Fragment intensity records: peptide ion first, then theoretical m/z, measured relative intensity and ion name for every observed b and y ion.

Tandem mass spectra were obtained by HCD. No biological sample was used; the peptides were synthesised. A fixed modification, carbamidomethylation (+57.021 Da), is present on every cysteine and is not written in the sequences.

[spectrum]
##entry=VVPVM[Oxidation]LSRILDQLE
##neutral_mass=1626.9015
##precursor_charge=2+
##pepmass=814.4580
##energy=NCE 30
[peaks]
148.060, 20 <y1> / 199.144, 27 <b2> / 261.145, 49 <y2> /
296.197, 8 <b3> / 389.203, 10 <y3> / 487.269, 2 <y8^2+> /
504.230, 10 <y4> / 542.301, 3 <b5> / 617.314, 3 <y5> /
620.360, 3 <b11^2+> / 684.389, 5 <b12^2+> / 715.390, 100 <y12^2+> /
730.398, 3 <y6> / 764.924, 5 <y13^2+> / 886.499, 8 <y7> /
898.518, 8 <b8> / 973.531, 29 <y8> / 1011.602, 8 <b9> /
1086.615, 24 <y9> / 1124.686, 20 <b10> / 1233.651, 34 <y10> /
1239.713, 14 <b11> / 1332.719, 8 <y11> / 1367.771, 12 <b12> /
1429.772, 39 <y12>

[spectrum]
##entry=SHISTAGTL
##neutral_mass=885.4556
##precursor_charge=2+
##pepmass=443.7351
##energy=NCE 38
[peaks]
132.102, 37 <y1> / 225.098, 100 <b2> / 233.150, 9 <y2> /
338.182, 42 <b3> / 425.214, 8 <b4> / 526.262, 4 <b5> /
597.299, 2 <b6> / 654.321, 4 <b7>

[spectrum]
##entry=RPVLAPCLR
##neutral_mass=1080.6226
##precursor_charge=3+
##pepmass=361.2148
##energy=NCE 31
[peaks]
175.119, 20 <y1> / 254.161, 9 <b2> / 273.147, 30 <y4^2+> /
288.203, 13 <y2> / 353.230, 64 <b3> / 448.234, 45 <y3> /
466.314, 76 <b4> / 537.351, 17 <b5> / 545.286, 100 <y4> /
616.324, 11 <y5> / 729.408, 1 <y6>

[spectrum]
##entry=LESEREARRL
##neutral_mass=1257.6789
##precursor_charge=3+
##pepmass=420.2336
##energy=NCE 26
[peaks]
243.134, 14 <b2> / 258.174, 100 <y4^2+> / 288.203, 1 <y2> /
400.746, 12 <y6^2+> / 508.783, 62 <y8^2+> / 564.299, 8 <b9^2+> /
573.305, 59 <y9^2+> / 744.352, 40 <b6>

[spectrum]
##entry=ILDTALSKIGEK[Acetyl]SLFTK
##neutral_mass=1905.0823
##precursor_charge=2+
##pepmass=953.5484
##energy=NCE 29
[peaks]
147.113, 9 <y1> / 248.160, 19 <y2> / 342.202, 13 <b3> /
395.229, 23 <y3> / 443.250, 12 <b4> / 514.287, 23 <b5> /
627.371, 21 <b6> / 782.951, 61 <y14^2+> / 840.464, 61 <y15^2+> /
951.515, 100 <y8> / 955.582, 39 <b9> / 1064.599, 57 <y9> /
1141.646, 14 <b11> / 1192.694, 24 <y10> / 1279.726, 77 <y11> /
1311.752, 13 <b12> / 1392.810, 42 <y12>

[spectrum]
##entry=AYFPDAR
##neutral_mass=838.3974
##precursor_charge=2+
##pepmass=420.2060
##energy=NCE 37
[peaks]
175.119, 19 <y1> / 229.622, 10 <y4^2+> / 235.108, 10 <b2> /
246.156, 100 <y2> / 361.183, 9 <y3> / 458.236, 28 <y4> /
605.304, 15 <y5>

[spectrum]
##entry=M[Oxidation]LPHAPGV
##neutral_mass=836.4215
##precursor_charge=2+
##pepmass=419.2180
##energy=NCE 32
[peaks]
118.086, 16 <y1> / 175.108, 9 <y2> / 248.123, 3 <b4^2+> /
261.127, 10 <b2> / 272.160, 100 <y3> / 283.641, 3 <b5^2+> /
343.198, 35 <y4> / 358.180, 25 <b3> / 480.257, 9 <y5> /
495.238, 14 <b4> / 566.276, 16 <b5> / 577.309, 47 <y6> /
690.393, 4 <y7> / 720.350, 9 <b7>

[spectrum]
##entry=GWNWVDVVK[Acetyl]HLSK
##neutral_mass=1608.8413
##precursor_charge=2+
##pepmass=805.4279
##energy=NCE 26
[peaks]
147.113, 4 <y1> / 234.145, 14 <y2> / 244.108, 30 <b2> /
347.229, 10 <y3> / 358.151, 42 <b3> / 484.288, 27 <y4> /
533.816, 2 <y9^2+> / 544.230, 24 <b4> / 626.856, 18 <y10^2+> /
643.299, 12 <b5> / 654.393, 28 <y5> / 683.878, 61 <y11^2+> /
732.375, 2 <b12^2+> / 753.462, 34 <y6> / 758.326, 5 <b6> /
776.917, 6 <y12^2+> / 852.530, 22 <y7> / 857.394, 8 <b7> /
956.462, 4 <b8> / 967.557, 100 <y8> / 1066.625, 79 <y9> /
1126.568, 3 <b9> / 1252.705, 32 <y10> / 1263.627, 5 <b10> /
1366.748, 14 <y11> / 1376.711, 8 <b11> / 1463.743, 4 <b12>

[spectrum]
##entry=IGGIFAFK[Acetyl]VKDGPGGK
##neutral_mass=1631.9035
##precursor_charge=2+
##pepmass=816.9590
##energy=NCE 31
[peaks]
147.113, 3 <y1> / 171.113, 9 <b2> / 204.134, 12 <y2> /
228.134, 76 <b3> / 261.156, 10 <y3> / 341.218, 24 <b4> /
358.208, 19 <y4> / 415.230, 67 <y5> / 464.267, 2 <y9^2+> /
488.287, 12 <b5> / 530.257, 38 <y6> / 537.801, 17 <y10^2+> /
559.324, 10 <b6> / 573.319, 19 <y11^2+> / 646.854, 71 <y12^2+> /
658.352, 64 <y7> / 703.396, 7 <y13^2+> / 706.392, 6 <b7> /
731.906, 22 <y14^2+> / 757.420, 58 <y8> / 760.417, 43 <y15^2+> /
876.498, 9 <b8> / 927.526, 67 <y9> / 1074.594, 100 <y10> /
1145.631, 96 <y11> / 1218.688, 18 <b11> / 1275.710, 10 <b12> /
1292.700, 89 <y12>

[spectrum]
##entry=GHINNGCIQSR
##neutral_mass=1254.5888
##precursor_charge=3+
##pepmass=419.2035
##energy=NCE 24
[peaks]
175.119, 7 <y1> / 195.088, 11 <b2> / 195.608, 2 <y3^2+> /
252.150, 12 <y4^2+> / 262.151, 27 <y2> / 268.632, 7 <b5^2+> /
297.143, 27 <b6^2+> / 308.172, 8 <b3> / 332.166, 11 <y5^2+> /
377.158, 5 <b7^2+> / 390.210, 100 <y3> / 422.215, 12 <b4> /
503.294, 97 <y4> / 536.258, 8 <b5> / 593.279, 36 <b6> /
663.324, 18 <y5> / 720.346, 2 <y6> / 753.310, 19 <b7>